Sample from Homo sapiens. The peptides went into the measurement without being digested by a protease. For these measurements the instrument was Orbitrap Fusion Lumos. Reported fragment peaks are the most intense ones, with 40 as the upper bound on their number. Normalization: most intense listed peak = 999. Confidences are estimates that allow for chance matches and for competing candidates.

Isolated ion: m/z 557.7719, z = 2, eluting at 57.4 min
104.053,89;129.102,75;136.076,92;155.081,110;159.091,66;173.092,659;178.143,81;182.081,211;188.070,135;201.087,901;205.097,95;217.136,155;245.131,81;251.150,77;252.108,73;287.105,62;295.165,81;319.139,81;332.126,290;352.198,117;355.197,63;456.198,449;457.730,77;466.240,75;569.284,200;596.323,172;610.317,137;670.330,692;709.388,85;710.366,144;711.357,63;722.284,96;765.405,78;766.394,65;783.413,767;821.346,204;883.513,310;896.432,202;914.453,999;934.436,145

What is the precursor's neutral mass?
It is 1113.529 Da, since (m/z − 1.00728) × 2 gives that value.

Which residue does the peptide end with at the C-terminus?
Residue: tryptophan (W).

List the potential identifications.
1) AEMLTLHNW, 0.99

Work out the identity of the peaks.
914.453: y(7), 201.087: b(2), 783.413: y(6), 670.330: y(5), 173.092: a(2), 456.198: y(3), 332.126: b(3), 569.284: y(4), 217.136: int(ML-28), 352.198: int(TLH), 205.097: y(1), 104.053: imm. M, 245.131: int(ML), 319.139: y(2), 765.405: y(6)-18, 251.150: int(LH), 457.730: y(7)^2+, 466.240: int(TLHN), 252.108: int(HN), 159.091: imm. W, 766.394: y(6)-17

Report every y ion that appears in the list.
y1, y2, y3, y4, y5, y6 and y7.

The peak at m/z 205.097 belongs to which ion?
The ion at m/z 205.097 is y(1), corresponding to the last residue (W), charge 1+.

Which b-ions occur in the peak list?
b2 and b3.